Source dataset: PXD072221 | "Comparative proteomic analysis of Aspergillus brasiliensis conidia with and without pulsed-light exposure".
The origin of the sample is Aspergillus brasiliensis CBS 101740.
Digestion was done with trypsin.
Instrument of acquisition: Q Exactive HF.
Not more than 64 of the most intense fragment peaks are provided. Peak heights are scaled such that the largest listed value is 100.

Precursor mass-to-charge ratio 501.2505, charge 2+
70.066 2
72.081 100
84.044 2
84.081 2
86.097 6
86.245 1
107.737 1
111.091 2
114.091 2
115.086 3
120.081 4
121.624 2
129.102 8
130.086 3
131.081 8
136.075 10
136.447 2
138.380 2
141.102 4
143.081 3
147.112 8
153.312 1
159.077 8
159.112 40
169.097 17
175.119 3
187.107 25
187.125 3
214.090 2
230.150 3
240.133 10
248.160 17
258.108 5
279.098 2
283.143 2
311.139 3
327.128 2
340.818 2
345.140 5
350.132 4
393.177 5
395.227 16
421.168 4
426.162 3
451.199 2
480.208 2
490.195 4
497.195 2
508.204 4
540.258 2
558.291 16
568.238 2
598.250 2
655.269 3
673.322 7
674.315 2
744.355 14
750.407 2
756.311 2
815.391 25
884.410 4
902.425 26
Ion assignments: 72.08 = Imm-V | 84.08 = Imm-K-NH3 | 115.09 = int AA-CO | 120.08 = Imm-F | 129.10 = y1-H2O | 130.09 = y1-NH3 | 131.08 = int SA-CO | 136.08 = Imm-Y | 143.08 = int AA | 147.11 = y1 | 159.08 = int SA | 159.11 = a2 | 169.10 = b2-H2O | 187.11 = b2 | 230.15 = a3 | 240.13 = b3-H2O | 248.16 = y2 | 258.11 = int AAD | 279.10 = int DY | 283.14 = int YF-CO | 311.14 = int YF | 345.14 = int SAAD | 350.13 = int ADY | 395.23 = y3 | 421.17 = int AADY | 426.16 = int DYF | 558.29 = y4 | 673.32 = y5 | 744.36 = y6 | 815.39 = y7 | 884.41 = y8-H2O | 902.43 = y8
Top candidate: VSAADYFTK
Confidence: 99%
Mods: none
Error: -0.1 ppm
Explained intensity: 85%